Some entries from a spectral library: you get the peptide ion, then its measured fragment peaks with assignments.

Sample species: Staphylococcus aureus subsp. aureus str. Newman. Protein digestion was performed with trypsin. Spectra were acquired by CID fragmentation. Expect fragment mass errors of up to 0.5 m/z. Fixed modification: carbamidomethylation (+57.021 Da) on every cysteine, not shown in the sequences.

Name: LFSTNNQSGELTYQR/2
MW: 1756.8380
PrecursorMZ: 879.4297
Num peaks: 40
303.2 132 y2
466.3 578 y3
567.3 940 y4
680.4 660 y5
697.2 127
731.6 200
736.5 241
740.6 426 y13-H2O^2
749.6 482 y13^2
781.1 120
788.4 217 b7-NH3
805.4 256 b7
809.6 158 y6
826.7 141
835.5 526
839.6 134
846.9 191
853.3 205
856.7 151
857.5 170
860.8 176
861.7 833
862.5 178
866.5 585 y7
870.3 273 parent-H2O^2
935.4 128
953.6 999 y8
954.6 132 y8 13C
1060.4 123
1078.5 119 b10
1081.7 332 y9
1173.9 169
1174.8 189
1191.7 149 b11
1195.7 455 y10
1274.8 123
1292.7 168 b12
1309.7 292 y11
1410.7 191 y12
1497.8 138 y13
Confidence: 0.99

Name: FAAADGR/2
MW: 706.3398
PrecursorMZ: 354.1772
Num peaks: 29
120.1 97
185.2 40
191.1 245 a2
213.1 27
219.1 441 b2
232.1 58 y2
245.2 22 y5^2
251.2 24
286.3 14
290.1 106 b3
312.2 14
328.0 35
332.6 12
333.4 20
336.4 11
345.1 46 parent-H2O^2
347.2 77 y3
348.0 17
418.2 155 y4
423.2 10
436.9 20
456.4 38
457.6 10
473.5 30
476.2 45 b5
489.3 999 y5
495.3 93
560.3 74 y6
594.4 17
Confidence: 0.99

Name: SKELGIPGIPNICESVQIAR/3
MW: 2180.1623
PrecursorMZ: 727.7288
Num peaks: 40
481.8 15
487.4 35 y4
538.5 14
541.6 14
586.4 16
592.4 25
593.4 14
596.7 13
600.4 12
610.5 50
628.4 393 b6
629.5 104 b6 13C
630.5 13
635.3 19
644.1 415 y11^2
645.0 32
673.6 34 y6
676.2 20
690.3 15
710.5 14
716.0 14
718.5 15
769.2 17
777.7 999 y14^2
778.5 111
782.6 14
802.6 54 y7
803.6 22 y7 13C
817.9 15
851.2 16
862.8 17
895.6 188 b9
896.6 67 b9 13C
913.8 15
962.6 72 y8
963.6 32 y8 13C
968.8 15
1195.8 14
1286.8 18 y11
1287.9 16 y11 13C
Confidence: 0.99